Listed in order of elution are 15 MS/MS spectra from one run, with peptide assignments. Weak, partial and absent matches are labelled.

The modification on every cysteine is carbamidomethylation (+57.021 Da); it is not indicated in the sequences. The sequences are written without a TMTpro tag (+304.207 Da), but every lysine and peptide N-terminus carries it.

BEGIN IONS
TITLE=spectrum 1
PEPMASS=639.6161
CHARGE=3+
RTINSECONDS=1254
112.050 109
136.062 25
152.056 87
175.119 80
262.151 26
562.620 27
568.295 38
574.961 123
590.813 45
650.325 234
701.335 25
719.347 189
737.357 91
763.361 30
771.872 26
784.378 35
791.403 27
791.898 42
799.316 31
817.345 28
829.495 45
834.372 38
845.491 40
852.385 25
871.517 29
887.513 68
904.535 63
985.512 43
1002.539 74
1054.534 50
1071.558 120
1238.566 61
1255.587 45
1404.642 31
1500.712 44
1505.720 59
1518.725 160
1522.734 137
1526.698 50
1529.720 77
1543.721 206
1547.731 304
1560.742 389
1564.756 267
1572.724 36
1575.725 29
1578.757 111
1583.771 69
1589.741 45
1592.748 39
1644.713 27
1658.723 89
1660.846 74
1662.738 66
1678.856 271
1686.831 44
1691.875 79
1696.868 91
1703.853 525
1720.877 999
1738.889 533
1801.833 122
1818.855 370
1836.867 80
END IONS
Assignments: 175.119 -> y1; 262.151 -> y2; 650.325 -> y5; 719.347 -> y6-H3PO4; 799.316 -> y6-H2O; 834.372 -> y7-H3PO4; 887.513 -> b6-H3PO4; 1002.539 -> b7-H3PO4; 1644.713 -> b12-H3PO4
Likeliest peptide: S[Phospho]GSRGRDS[Phospho]PYQSR
Match confidence: 0.65
Runners-up: SGS[Phospho]RGRDS[Phospho]PYQSR (0.20); something unlisted (0.15)
Protein's organism: Mus musculus

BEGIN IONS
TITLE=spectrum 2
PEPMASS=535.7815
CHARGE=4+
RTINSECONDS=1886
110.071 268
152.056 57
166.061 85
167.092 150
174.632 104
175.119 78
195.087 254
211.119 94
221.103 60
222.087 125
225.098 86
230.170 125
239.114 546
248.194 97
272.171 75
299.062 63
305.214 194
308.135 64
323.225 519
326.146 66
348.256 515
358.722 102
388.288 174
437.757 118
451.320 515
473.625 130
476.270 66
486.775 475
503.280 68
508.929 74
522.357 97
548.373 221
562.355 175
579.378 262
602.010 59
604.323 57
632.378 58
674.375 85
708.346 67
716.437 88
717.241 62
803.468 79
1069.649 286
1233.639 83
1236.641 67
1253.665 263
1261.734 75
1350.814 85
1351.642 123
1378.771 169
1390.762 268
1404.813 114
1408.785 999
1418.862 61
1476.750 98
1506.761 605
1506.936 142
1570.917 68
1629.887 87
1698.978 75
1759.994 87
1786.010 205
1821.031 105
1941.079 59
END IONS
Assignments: 451.320 -> y1; 579.378 -> y2; 716.437 -> y3; 358.722 -> y3++; 803.468 -> y4; 562.355 -> y2-NH3; 110.071 -> imm. H; 305.214 -> cleaved tag
Likeliest peptide: THSAGTS[Phospho]PTISHQK
Match confidence: 0.35
Runners-up: THS[Phospho]AGTSPTISHQK (0.25); T[Phospho]HSAGTSPTISHQK (0.20); THSAGT[Phospho]SPTISHQK (0.05); something unlisted (0.15)
Protein's organism: Mus musculus

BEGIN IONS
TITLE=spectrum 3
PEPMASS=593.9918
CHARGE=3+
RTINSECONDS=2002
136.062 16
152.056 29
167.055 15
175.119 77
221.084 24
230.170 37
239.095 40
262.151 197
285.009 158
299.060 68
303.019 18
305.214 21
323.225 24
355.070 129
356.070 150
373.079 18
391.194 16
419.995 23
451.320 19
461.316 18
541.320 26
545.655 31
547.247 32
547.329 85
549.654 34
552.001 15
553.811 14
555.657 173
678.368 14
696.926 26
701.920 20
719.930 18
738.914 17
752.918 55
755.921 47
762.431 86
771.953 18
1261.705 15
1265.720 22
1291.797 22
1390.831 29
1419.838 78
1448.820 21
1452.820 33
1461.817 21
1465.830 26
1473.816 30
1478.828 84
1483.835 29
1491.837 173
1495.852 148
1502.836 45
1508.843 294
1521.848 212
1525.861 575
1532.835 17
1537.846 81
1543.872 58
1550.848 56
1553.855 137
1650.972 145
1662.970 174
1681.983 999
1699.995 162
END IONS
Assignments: 175.119 -> y1; 262.151 -> y2; 391.194 -> y3; 461.316 -> b1; 547.247 -> y5-H3PO4; 1291.797 -> b6-H3PO4; 305.214 -> cleaved tag
Likeliest peptide: RKLES[Phospho]SESR
Match confidence: 0.45
Runners-up: RKLESS[Phospho]ESR (0.45)
Protein's organism: Mus musculus

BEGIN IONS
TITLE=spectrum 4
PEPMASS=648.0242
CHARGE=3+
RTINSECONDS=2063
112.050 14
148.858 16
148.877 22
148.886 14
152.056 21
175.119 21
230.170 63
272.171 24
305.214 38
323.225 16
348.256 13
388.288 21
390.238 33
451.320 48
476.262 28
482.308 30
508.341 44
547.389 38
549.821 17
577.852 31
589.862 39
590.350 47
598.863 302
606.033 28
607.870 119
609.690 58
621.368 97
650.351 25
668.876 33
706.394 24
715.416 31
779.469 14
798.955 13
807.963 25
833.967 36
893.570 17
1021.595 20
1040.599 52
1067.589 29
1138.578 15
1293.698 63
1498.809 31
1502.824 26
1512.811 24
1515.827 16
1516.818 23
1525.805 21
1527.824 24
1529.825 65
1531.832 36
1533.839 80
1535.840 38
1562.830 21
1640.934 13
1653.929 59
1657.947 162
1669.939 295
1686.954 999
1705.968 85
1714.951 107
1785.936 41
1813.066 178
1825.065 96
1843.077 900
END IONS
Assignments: 451.320 -> y1; 508.341 -> y2; 779.469 -> y4; 390.238 -> y4++; 476.262 -> y6++; 893.570 -> b3-H3PO4; 668.876 -> b7-H3PO4++; 305.214 -> cleaved tag
Likeliest peptide: KSS[Phospho]GDRDGK
Match confidence: 0.50
Runners-up: KS[Phospho]SGDRDGK (0.35)
Protein's organism: Mus musculus

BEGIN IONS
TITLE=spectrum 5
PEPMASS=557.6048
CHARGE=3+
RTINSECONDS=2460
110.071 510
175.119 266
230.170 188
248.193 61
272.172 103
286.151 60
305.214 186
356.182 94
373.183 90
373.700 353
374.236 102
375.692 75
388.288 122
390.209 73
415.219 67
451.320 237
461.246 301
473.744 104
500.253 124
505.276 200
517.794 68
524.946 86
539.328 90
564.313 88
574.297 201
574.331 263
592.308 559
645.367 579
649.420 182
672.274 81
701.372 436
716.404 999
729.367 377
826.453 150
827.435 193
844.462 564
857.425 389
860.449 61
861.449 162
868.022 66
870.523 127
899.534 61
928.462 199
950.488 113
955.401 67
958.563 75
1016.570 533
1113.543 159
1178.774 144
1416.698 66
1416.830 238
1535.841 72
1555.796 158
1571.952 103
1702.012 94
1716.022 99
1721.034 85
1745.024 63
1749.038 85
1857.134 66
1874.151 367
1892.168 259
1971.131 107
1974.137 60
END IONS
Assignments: 175.119 -> y1; 390.209 -> y3; 461.246 -> y4; 574.331 -> y5; 645.367 -> y6; 716.404 -> y7; 844.462 -> y8; 955.401 -> b5; 286.151 -> y2-NH3; 373.183 -> y3-NH3; 826.453 -> y8-H2O; 827.435 -> y8-NH3; 505.276 -> b2-H3PO4; 592.308 -> b3-H3PO4; 672.274 -> b3-H2O; 729.367 -> b4-H3PO4; 857.425 -> b5-H3PO4; 928.462 -> b6-H3PO4; 500.253 -> b7-H3PO4++; 524.946 -> precursor-H3PO4+++; 110.071 -> imm. H; 305.214 -> cleaved tag
Likeliest peptide: S[Phospho]MSHQAAIASQR
Match confidence: 0.95
Formula: C59[13C]7H113N20[15N]2O24PS | Precursor mass error: -0.4 ppm | Protein's organism: Mus musculus

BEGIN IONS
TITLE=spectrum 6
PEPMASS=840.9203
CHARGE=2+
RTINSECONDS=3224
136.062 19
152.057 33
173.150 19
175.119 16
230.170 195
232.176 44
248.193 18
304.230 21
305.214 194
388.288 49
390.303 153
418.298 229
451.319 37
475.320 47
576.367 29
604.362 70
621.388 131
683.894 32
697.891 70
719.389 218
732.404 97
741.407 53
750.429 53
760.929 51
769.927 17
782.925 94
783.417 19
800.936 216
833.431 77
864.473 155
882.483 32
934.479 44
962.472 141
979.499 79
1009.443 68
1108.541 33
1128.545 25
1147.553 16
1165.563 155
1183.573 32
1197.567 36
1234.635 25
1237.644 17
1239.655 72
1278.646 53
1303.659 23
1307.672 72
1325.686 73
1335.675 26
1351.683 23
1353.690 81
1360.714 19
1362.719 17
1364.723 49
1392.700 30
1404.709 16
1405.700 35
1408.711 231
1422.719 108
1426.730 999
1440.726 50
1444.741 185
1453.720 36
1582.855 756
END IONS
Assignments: 418.298 -> b1; 475.320 -> b2; 604.362 -> b3; 719.389 -> b4; 833.431 -> b5; 962.472 -> b6; 697.891 -> b7++; 741.407 -> b8++; 621.388 -> y3-H3PO4; 750.429 -> y4-H3PO4; 864.473 -> y5-H3PO4; 979.499 -> y6-H3PO4; 1108.541 -> y7-H3PO4; 1165.563 -> y8-H3PO4; 732.404 -> b8-H2O++; 390.303 -> a1; 576.367 -> a3; 934.479 -> a6; 305.214 -> cleaved tag
Likeliest peptide: IGEDNEKST[Phospho]
Match confidence: 0.50
Runners-up: IGEDNEKS[Phospho]T (0.45)
Protein's organism: Mus musculus

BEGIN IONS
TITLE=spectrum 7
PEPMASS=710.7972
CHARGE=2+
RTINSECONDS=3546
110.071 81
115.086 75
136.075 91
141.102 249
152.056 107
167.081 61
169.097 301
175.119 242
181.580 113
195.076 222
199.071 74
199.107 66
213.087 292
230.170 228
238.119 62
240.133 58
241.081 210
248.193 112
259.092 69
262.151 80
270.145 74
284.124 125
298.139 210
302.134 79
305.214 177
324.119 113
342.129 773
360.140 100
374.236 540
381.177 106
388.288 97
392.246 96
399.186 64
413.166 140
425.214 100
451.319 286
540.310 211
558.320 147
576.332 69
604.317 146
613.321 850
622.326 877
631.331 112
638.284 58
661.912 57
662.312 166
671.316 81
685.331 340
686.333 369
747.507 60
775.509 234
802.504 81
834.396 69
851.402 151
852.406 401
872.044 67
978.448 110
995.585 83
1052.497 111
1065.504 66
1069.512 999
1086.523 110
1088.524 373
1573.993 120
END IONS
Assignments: 175.119 -> y1; 262.151 -> y2; 425.214 -> y3; 685.331 -> y5; 851.402 -> y7-H3PO4; 638.284 -> b3-H3PO4; 136.075 -> imm. Y; 305.214 -> cleaved tag
Likeliest peptide: S[Phospho]PS[Phospho]PYYSR
Match confidence: 0.90
Formula: C51[13C]7H88N12[15N]2O23P2 | Precursor mass error: +0.1 ppm

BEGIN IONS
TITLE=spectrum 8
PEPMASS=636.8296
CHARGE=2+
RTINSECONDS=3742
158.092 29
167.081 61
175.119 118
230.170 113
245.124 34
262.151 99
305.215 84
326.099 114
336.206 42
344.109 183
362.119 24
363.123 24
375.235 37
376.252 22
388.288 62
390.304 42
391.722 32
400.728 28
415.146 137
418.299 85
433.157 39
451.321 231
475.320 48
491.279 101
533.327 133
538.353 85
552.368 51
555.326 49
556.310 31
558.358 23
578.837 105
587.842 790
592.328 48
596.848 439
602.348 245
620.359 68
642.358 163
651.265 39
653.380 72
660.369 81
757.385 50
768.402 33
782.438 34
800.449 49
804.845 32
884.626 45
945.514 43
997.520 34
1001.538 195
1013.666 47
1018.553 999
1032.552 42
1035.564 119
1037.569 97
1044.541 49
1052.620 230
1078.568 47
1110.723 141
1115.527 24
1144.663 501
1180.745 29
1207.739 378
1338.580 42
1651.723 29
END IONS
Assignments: 175.119 -> y1; 262.151 -> y2; 375.235 -> y3; 418.299 -> b1; 533.327 -> b2; 158.092 -> y1-NH3; 245.124 -> y2-NH3; 555.326 -> y5-H2O; 556.310 -> y5-NH3; 642.358 -> y6-H3PO4; 757.385 -> y7-H3PO4; 602.348 -> b3-H3PO4; 800.449 -> b5-H3PO4; 390.304 -> a1; 587.842 -> precursor-H3PO4++; 305.215 -> cleaved tag
Likeliest peptide: LDS[Phospho]PTLSR
Match confidence: 0.65
Runners-up: LDSPT[Phospho]LSR (0.30)
Protein's organism: Mus musculus

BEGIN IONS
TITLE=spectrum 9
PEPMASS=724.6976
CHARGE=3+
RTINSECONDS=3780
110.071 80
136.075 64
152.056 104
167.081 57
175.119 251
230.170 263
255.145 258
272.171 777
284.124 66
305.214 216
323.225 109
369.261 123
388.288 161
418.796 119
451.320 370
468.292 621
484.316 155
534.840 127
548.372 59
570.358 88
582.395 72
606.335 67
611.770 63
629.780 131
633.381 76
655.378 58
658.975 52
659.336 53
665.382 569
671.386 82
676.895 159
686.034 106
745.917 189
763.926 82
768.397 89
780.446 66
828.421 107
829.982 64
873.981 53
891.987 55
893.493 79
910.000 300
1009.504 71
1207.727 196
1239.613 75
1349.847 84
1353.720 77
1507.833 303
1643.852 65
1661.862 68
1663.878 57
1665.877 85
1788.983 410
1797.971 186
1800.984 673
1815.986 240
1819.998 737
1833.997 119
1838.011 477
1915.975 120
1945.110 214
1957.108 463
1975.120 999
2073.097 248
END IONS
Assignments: 175.119 -> y1; 272.171 -> y2; 468.292 -> y4; 369.261 -> b1++; 418.796 -> b2++; 484.316 -> b3++; 534.840 -> b4++; 570.358 -> b5++; 255.145 -> y2-NH3; 768.397 -> y8-H3PO4; 633.381 -> b7-H3PO4++; 676.895 -> b8-H3PO4++; 305.214 -> cleaved tag
Likeliest peptide: KVMTAS[Phospho]GSSS[Phospho]PVPR
Match confidence: 0.85
Runners-up: KVMTAS[Phospho]GSS[Phospho]SPVPR (0.10)
Formula: C74[13C]14H154N20[15N]4O32P2S | Precursor mass error: +0.1 ppm | Protein's organism: Mus musculus

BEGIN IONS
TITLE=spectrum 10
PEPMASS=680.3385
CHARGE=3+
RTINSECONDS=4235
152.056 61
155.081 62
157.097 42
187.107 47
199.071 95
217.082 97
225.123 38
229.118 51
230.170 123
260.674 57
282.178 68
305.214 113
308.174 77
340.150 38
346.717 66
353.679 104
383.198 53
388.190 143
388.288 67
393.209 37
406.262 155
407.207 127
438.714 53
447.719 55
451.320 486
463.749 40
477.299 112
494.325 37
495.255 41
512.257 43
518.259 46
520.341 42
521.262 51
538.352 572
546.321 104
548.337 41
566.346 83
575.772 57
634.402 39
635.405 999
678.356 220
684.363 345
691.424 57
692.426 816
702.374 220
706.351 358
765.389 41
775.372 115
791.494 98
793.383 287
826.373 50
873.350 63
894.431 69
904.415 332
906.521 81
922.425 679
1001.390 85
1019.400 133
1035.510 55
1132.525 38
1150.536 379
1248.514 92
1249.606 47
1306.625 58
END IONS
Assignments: 451.320 -> y1; 538.352 -> y2; 635.405 -> y3; 692.426 -> y4; 346.717 -> y4++; 791.494 -> y5; 906.521 -> y6; 406.262 -> b1; 477.299 -> b2; 1248.514 -> b8; 520.341 -> y2-H2O; 260.674 -> y2-H2O++; 546.321 -> b3-H3PO4; 706.351 -> b4-H3PO4; 793.383 -> b5-H3PO4; 873.350 -> b5-H2O; 922.425 -> b6-H3PO4; 1035.510 -> b7-H3PO4; 1150.536 -> b8-H3PO4; 1249.606 -> b9-H3PO4; 1306.625 -> b10-H3PO4; 155.081 -> int(GP); 157.097 -> int(VG); 199.071 -> int(SE-H2O); 217.082 -> int(SE); 229.118 -> int(LD); 305.214 -> cleaved tag
Likeliest peptide: TAS[Phospho]CSELDVGPSK
Match confidence: 0.98
Formula: C70[13C]14H142N17[15N]4O32PS | Precursor mass error: -0.1 ppm | Protein's organism: Mus musculus

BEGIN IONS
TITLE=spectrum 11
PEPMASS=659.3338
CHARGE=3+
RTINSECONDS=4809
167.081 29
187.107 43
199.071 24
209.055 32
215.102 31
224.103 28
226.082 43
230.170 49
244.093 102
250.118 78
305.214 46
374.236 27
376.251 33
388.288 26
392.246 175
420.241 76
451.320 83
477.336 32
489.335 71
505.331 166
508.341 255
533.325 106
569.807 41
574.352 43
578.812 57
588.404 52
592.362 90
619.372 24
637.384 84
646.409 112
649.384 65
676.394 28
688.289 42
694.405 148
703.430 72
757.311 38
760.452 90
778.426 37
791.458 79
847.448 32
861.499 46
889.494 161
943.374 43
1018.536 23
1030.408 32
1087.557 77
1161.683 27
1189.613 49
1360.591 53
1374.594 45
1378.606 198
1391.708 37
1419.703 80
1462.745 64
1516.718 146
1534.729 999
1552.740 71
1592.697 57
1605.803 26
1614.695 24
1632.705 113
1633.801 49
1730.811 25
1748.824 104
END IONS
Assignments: 451.320 -> y1; 508.341 -> y2; 637.384 -> y3; 694.405 -> y4; 791.458 -> y5; 420.241 -> b1; 533.325 -> b2; 646.409 -> b3; 703.430 -> b4; 760.452 -> b5; 889.494 -> b6; 1018.536 -> b7; 619.372 -> y3-H2O; 676.394 -> y4-H2O; 1087.557 -> b8-H3PO4; 392.246 -> a1; 505.331 -> a2; 861.499 -> a6; 226.082 -> int(GGE-H2O); 244.093 -> int(GGE); 305.214 -> cleaved tag
Likeliest peptide: DLLGGEES[Phospho]PGEGK
Match confidence: 0.99
Formula: C69[13C]14H137N16[15N]4O32P | Precursor mass error: -0.0 ppm | Protein's organism: Mus musculus

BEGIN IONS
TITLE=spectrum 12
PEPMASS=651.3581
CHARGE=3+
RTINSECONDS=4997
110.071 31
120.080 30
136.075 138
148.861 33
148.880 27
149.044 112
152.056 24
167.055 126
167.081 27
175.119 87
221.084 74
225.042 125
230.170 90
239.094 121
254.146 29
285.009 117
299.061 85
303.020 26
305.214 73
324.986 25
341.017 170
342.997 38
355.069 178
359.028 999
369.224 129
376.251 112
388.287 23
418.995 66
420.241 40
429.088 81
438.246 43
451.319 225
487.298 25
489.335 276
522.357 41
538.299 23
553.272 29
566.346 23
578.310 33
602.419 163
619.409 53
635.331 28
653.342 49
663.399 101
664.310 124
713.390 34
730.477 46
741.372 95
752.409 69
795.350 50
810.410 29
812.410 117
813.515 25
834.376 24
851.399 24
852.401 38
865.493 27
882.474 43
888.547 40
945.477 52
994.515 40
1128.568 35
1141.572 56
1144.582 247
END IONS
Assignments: 451.319 -> y1; 522.357 -> y2; 619.409 -> y3; 653.342 -> b4; 752.409 -> b5; 865.493 -> b6; 635.331 -> b4-H2O; 305.214 -> cleaved tag
Likeliest peptide: SSSSVLSSLT[Phospho]PAK
Match confidence: 0.60
Runners-up: SSSSVLSS[Phospho]LTPAK (0.20); SSSSVLS[Phospho]SLTPAK (0.15)
Protein's organism: Mus musculus

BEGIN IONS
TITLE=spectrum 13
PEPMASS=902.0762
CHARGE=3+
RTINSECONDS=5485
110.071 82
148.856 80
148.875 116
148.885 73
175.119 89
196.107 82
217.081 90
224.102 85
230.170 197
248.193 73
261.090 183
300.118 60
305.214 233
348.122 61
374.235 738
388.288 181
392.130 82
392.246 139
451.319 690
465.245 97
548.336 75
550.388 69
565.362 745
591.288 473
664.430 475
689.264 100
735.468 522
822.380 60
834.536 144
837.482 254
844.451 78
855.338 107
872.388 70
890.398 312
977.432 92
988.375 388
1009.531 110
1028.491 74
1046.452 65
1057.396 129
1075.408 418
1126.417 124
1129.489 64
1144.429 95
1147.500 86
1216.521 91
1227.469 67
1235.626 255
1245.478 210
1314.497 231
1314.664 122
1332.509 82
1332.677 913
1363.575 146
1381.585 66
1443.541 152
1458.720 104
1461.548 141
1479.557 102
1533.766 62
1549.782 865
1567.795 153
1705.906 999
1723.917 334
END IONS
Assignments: 451.319 -> y1; 565.362 -> y2; 664.430 -> y3; 735.468 -> y4; 834.536 -> y5; 465.245 -> b1; 689.264 -> b3; 988.375 -> b6; 1075.408 -> b7; 1479.557 -> b11; 548.336 -> y2-NH3; 591.288 -> b3-H3PO4; 855.338 -> b5-H2O; 890.398 -> b6-H3PO4; 977.432 -> b7-H3PO4; 1057.396 -> b7-H2O; 1144.429 -> b8-H2O; 1245.478 -> b9-H2O; 1332.509 -> b10-H2O; 1381.585 -> b11-H3PO4; 1461.548 -> b11-H2O; 217.081 -> int(SE); 261.090 -> int(EM); 300.118 -> int(PSD); 348.122 -> int(SEM); 392.130 -> int(EMM); 305.214 -> cleaved tag
Likeliest peptide: CGS[Phospho]PSDSSTSEMMEVAVNK
Match confidence: 0.99
Formula: C94[13C]14H181N24[15N]4O43PS3 | Precursor mass error: -0.8 ppm | Protein's organism: Mus musculus

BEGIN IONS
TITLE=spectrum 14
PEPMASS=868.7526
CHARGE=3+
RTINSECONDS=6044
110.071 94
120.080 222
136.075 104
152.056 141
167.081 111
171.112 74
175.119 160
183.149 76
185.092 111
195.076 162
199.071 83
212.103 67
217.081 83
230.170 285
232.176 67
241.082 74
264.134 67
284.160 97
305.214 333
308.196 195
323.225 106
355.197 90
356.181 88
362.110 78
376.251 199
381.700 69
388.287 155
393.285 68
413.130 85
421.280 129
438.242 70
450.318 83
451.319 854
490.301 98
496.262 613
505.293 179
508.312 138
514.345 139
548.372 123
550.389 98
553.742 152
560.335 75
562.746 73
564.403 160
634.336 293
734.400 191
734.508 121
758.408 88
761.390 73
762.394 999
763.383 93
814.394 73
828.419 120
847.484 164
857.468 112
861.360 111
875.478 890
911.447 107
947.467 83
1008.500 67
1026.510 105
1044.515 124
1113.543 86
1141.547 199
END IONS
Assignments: 175.119 -> y1; 496.262 -> y4; 861.360 -> y7; 376.251 -> b1; 505.293 -> b2; 634.336 -> b3; 762.394 -> b4; 875.478 -> b5; 763.383 -> y7-H3PO4; 947.467 -> y9-H3PO4; 1044.515 -> y10-H3PO4; 562.746 -> y10-H2O++; 857.468 -> b5-H2O; 734.400 -> a4; 847.484 -> a5; 308.196 -> int(LPP); 362.110 -> int(S[Phospho]PP); 421.280 -> int(LPPL); 110.071 -> imm. H; 305.214 -> cleaved tag
Likeliest peptide: AEEQLPPLLS[Phospho]PPSPST[Phospho]PHSR
Match confidence: 0.75
Runners-up: AEEQLPPLLS[Phospho]PPSPS[Phospho]TPHSR (0.20)

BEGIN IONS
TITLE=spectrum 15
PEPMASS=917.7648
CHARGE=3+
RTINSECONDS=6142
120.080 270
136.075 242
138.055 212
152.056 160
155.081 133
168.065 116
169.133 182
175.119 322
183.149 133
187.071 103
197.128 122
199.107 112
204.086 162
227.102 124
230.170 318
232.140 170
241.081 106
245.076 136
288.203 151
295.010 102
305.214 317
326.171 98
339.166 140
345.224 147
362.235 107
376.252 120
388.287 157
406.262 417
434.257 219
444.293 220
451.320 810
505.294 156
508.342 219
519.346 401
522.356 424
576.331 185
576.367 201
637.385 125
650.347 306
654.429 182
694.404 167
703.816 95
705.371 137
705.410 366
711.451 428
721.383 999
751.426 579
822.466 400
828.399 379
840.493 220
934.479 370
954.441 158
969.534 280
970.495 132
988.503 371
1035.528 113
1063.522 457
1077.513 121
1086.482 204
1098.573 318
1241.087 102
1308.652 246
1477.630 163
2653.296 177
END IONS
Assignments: 451.320 -> y1; 522.356 -> y2; 637.385 -> y3; 694.404 -> y4; 751.426 -> y5; 822.466 -> y6; 969.534 -> y7; 1098.573 -> y8; 434.257 -> b1; 650.347 -> b3-H3PO4; 721.383 -> b4-H3PO4; 1086.482 -> b7-H3PO4; 406.262 -> a1; 120.080 -> imm. F; 305.214 -> cleaved tag
Likeliest peptide: EFS[Phospho]APST[Phospho]PTGTLEFAGGDAK
Match confidence: 0.55
Runners-up: EFS[Phospho]APS[Phospho]TPTGTLEFAGGDAK (0.30)
Protein's organism: Mus musculus

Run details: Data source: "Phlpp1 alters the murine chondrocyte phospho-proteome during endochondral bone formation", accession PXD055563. Origin (species): Mus musculus. Conditions of this sample: material: chondrocytes; extract: phosphopeptide enriched (Fe-NTA); fraction: 03. Cleavage enzyme: trypsin. For these measurements the instrument was Orbitrap Fusion Lumos.